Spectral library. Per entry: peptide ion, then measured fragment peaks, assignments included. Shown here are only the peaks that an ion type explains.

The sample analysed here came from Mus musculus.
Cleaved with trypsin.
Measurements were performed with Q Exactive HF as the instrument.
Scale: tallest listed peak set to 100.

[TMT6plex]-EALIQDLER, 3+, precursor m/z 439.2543
101.0716 / 10.0 Imm-Q;
102.0557 / 13.6 Imm-E;
112.0875 / 4.3 Imm-R-NH3;
158.0928 / 8.9 y1-NH3;
175.1192 / 42.9 y1;
200.1225 / 2.2 y3-H2O++;
215.1410 / 2.1 internal LE-CO;
230.1706 / 36.1 whole tag;
243.1349 / 4.2 internal LE;
244.0931 / 3.7 internal QD;
286.1515 / 2.3 y2-H2O;
287.1354 / 3.1 y2-NH3;
304.1623 / 10.2 y2;
321.6643 / 8.1 y5-H2O++;
331.2200 / 7.0 a1;
359.2131 / 37.0 b1;
399.2356 / 2.5 y3-H2O;
402.2564 / 24.6 a2;
417.2461 / 28.3 y3;
430.2502 / 100.0 b2;
515.3407 / 19.2 a3;
532.2725 / 15.0 y4;
543.3351 / 66.4 b3;
642.3214 / 3.1 y5-H2O;
643.3087 / 10.1 y5-NH3;
656.4190 / 3.6 b4;
660.3323 / 13.6 y5;
1315.7400 / 2.5 prec;
1316.7415 / 2.7 prec iso1
Confidence in the match: firm, 99%

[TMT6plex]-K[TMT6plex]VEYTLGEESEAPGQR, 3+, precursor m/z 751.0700
101.0717 / 6.7 Imm-Q;
102.0557 / 14.1 Imm-E;
112.0875 / 6.8 Imm-R-NH3;
136.0761 / 8.2 Imm-Y;
155.0822 / 7.1 internal PG;
158.0930 / 9.6 y1-NH3;
175.1192 / 41.9 y1;
186.0877 / 6.7 internal GQ;
187.0715 / 11.3 internal GE;
199.0717 / 7.1 internal ES-H2O;
217.0827 / 7.1 internal ES;
226.1191 / 7.3 internal APG;
230.1706 / 60.7 whole tag;
283.1407 / 25.7 internal PGQ;
294.2179 / 26.0 b1++;
303.1782 / 3.8 y2;
343.1730 / 5.5 y3-NH3;
343.7525 / 10.5 b2++;
408.2737 / 100.0 b3++;
440.2262 / 57.4 y4-NH3;
457.2527 / 55.4 y4;
489.8053 / 55.4 b4++;
511.2654 / 8.5 y5-NH3;
528.2896 / 66.2 y5;
531.3251 / 31.1 b5-H2O++;
540.3300 / 62.5 b5++;
559.4344 / 3.2 a1;
587.4278 / 24.7 b1;
596.8719 / 19.3 b6++;
625.3828 / 29.5 b7++;
657.3340 / 15.1 y6;
686.4984 / 7.7 b2;
689.9049 / 28.3 b8++;
726.3568 / 3.9 y7-H2O;
744.3658 / 36.2 y7;
754.4249 / 26.5 b9++;
788.9376 / 10.0 b10-H2O++;
797.9426 / 11.6 b10++;
815.5420 / 17.5 b3;
853.4562 / 8.7 b11-H2O++;
855.3958 / 7.0 y8-H2O;
862.4633 / 8.6 b11++;
873.4071 / 33.3 y8;
950.6101 / 8.6 a4;
978.6027 / 11.1 b4;
1002.4524 / 13.0 y9;
1041.4641 / 3.1 y10-H2O;
1051.6552 / 3.6 a5;
1059.4730 / 64.4 y10;
1079.6521 / 7.4 b5;
1172.5560 / 20.3 y11;
1273.5996 / 17.5 y12;
1436.6672 / 9.1 y13;
1437.6687 / 9.7 y13 iso1;
1565.7194 / 6.5 y14;
1664.7802 / 11.4 y15
Confidence in the match: good, 90%

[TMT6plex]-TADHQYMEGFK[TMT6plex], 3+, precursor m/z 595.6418
101.0716 / 22.1 Imm-Q;
102.0556 / 4.7 Imm-E;
104.0534 / 2.8 Imm-M;
110.0719 / 100.0 Imm-H;
120.0811 / 4.4 Imm-F;
136.0760 / 9.4 Imm-Y;
230.1706 / 59.3 whole tag;
266.1254 / 1.4 internal HQ;
327.6744 / 11.3 b4++;
331.2177 / 4.3 b1;
374.2604 / 1.0 a2;
376.2763 / 38.4 y1;
382.6986 / 3.6 b5-H2O++;
391.7040 / 26.5 b5++;
402.2556 / 4.8 b2;
517.2830 / 83.4 b3;
523.3456 / 8.9 y2;
580.3666 / 17.8 y3;
626.3465 / 8.3 a4;
636.3303 / 3.1 b4-H2O;
654.3421 / 28.5 b4;
691.3971 / 4.6 y4-H2O;
709.4092 / 13.6 y4;
840.4498 / 9.6 y5;
1003.5108 / 3.7 y6
Confidence in the match: firm, 99%